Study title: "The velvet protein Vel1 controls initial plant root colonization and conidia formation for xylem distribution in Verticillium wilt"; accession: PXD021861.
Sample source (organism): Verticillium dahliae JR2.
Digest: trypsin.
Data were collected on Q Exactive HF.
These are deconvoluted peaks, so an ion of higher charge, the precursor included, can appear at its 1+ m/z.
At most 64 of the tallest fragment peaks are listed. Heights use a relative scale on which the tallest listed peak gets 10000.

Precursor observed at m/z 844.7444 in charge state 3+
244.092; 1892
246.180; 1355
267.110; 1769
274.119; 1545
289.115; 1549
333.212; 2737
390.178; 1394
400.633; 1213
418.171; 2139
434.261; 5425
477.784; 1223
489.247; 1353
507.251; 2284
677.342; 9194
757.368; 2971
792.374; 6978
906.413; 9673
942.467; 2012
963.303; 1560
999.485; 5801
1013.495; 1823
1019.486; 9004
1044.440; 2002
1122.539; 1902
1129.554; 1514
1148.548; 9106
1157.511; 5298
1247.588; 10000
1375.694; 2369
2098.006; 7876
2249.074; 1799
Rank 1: GSGSFVNEHEIKVELNDGGETSVK (0.99)
Modified residues: none
Formula: C107H170N30O41
Calculated monoisotopic mass: 2531.2140 Da
Error: -1.0 ppm
Measured neutral mass: 2531.211 Da
Ions assigned:
- y2, 246.180
- y3, 333.212
- y4, 434.261
- y7, 677.342
- y8, 792.374
- y9, 906.413
- y10, 1019.486
- y11, 1148.548
- y12, 1247.588
- y13, 1375.694
- y17 2+, 942.467
- y18 2+, 999.485
- y20 2+, 1122.539
- b4, 289.115
- b10, 1044.440
- b11, 1157.511
- b14 2+, 757.368
- b5-H2O, 418.171
- NE internal, 244.092
- EH internal, 267.110